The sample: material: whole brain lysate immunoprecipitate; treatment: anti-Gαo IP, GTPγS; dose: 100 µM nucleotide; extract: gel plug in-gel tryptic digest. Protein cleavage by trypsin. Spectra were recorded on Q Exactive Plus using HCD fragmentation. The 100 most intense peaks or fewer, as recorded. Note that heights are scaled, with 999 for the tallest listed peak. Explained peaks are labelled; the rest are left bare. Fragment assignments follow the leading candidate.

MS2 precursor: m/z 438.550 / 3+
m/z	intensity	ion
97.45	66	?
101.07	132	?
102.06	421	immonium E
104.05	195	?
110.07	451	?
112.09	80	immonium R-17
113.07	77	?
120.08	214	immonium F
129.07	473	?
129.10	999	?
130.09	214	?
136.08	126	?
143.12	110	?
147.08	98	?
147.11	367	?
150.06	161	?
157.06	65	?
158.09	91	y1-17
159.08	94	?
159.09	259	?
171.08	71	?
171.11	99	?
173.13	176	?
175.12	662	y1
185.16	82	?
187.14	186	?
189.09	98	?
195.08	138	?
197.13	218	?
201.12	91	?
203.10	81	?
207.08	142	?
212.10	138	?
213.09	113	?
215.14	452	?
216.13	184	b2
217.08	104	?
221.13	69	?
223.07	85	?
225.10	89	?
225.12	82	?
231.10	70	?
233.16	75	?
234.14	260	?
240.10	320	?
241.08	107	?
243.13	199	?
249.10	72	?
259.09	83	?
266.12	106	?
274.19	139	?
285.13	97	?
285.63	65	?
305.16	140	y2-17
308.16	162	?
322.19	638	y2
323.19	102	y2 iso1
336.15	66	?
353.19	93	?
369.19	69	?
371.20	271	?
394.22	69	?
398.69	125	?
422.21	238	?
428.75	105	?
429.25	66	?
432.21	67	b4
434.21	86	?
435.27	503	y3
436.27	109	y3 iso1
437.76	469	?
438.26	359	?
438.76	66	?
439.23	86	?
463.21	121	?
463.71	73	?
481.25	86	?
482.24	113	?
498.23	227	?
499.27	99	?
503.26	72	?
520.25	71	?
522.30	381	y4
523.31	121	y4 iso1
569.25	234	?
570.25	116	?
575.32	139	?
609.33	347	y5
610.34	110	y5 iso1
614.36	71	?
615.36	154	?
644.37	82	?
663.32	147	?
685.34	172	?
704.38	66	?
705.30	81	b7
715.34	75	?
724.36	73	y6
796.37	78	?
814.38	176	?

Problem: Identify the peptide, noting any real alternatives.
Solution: SKSETGDSSIFR (near certain)

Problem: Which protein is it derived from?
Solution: Signal-induced proliferation-associated 1-like protein 1 (Sipa1l1, Q8C0T5), residues 286 to 297.